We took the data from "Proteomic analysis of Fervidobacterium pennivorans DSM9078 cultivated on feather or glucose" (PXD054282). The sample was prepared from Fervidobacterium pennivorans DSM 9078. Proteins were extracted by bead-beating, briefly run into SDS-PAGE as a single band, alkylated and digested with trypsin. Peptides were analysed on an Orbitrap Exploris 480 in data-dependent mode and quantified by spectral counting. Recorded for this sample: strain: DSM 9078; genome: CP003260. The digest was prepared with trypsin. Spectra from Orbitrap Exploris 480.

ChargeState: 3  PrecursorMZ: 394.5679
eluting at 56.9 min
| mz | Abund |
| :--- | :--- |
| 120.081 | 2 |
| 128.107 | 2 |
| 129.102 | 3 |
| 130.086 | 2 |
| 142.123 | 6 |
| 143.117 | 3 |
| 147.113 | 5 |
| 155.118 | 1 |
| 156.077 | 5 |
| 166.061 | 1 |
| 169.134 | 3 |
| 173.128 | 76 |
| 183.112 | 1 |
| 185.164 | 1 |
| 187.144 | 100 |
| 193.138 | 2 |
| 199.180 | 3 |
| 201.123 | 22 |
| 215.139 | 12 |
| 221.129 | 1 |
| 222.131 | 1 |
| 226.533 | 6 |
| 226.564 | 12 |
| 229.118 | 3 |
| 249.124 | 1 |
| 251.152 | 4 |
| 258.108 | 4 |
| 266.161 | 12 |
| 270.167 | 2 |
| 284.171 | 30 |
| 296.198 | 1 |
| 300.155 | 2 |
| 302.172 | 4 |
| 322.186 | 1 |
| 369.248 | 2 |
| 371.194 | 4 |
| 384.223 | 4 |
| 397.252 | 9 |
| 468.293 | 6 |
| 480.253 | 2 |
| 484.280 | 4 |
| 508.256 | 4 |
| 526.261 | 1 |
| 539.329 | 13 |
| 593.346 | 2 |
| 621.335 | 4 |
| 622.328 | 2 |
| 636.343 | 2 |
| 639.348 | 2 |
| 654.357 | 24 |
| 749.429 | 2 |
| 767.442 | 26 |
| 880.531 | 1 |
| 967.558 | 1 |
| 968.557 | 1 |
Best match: TISIIDAAIHK
ID confidence: 0.99
Not ruled out: nothing close
Molecular formula: C53H92N14O16
Theoretical neutral mass: 1180.6816 Da
Precursor mass error: +0.3 ppm
Intensity explained: 85%
Backbone bonds with an ion: 9 of 10
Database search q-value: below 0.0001
Protein match: Flagellin (Ferpe_1852, H9UEF9)
Organism: Fervidobacterium pennivorans
Neutral mass: 1180.682 Da
Ion assignments: a2 at 187.14 | internal IS-CO at 173.13 | y2 at 284.17 | y7 at 767.44 | y6 at 654.36 | internal IS at 201.12 | y5 at 539.33 | y2-H2O at 266.16 | b2 at 215.14 | y3 at 397.25 | y4 at 468.29 | y1 at 147.11 | y7++ at 384.22 | internal IDAA at 371.19 | b3 at 302.17 | internal IH at 251.15 | internal DAA at 258.11 | y9++ at 484.28 | internal ID at 229.12 | y1-H2O at 129.10 | y7-H2O at 749.43 | y1-NH3 at 130.09 | y6-H2O at 636.34 | y5++ at 270.17 | internal IDA at 300.16 | internal AIH at 322.19 | y8 at 880.53 | internal IS-H2O at 183.11 | y9 isotope at 968.56 | y9 at 967.56